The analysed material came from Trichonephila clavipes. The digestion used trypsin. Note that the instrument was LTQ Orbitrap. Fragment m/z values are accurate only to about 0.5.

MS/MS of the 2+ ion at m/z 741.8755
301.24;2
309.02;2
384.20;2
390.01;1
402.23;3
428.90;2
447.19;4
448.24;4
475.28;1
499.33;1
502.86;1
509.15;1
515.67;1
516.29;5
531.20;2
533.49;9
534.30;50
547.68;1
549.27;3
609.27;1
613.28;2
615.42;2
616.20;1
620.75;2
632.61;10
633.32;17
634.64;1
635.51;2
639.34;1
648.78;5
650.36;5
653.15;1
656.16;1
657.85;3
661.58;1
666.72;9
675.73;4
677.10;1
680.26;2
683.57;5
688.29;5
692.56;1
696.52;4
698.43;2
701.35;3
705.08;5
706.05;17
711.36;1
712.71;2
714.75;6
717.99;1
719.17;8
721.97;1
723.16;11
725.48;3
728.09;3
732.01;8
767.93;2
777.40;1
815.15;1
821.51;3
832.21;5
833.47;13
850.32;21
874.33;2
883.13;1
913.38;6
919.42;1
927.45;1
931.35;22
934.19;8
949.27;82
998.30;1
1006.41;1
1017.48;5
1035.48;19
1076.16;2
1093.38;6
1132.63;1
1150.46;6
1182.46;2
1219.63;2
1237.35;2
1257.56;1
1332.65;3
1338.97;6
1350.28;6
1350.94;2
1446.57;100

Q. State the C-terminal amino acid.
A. It is asparagine (N).

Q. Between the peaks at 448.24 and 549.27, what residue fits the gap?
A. Here the gap is 101.03, a match for threonine (T) with its residue mass of 101.05.

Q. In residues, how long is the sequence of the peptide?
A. A total of 15 residues.

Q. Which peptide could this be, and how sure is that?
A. VNSFTTSLVSGGSLN - 99%

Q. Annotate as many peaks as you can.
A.
447.19,y5+
448.24,b4+
516.29,y6-H2O+
531.20,b5-H2O+
534.30,y6+
549.27,b5+
633.32,y7+ or b6-NH3+
650.36,b6+
719.17,b7-H2O+
832.21,b8-H2O+
833.47,y9+
850.32,b8+
931.35,b9-H2O+
949.27,b9+
1017.48,y11-H2O+
1035.48,y11+
1093.38,b11+
1150.46,b12+
1182.46,y12+
1237.35,b13+
1332.65,b14-H2O+

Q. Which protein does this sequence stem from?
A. Major ampullate spidroin 3C variant 1 (MaSp3C1, A0A8X7BMM6), residues 1933 to 1947.

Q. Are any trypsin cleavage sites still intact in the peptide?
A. Zero.

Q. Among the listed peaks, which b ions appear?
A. b4, b5, b6, b8, b9, b11, b12 and b13.

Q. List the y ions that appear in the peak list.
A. y5, y6, y9, y11 and y12.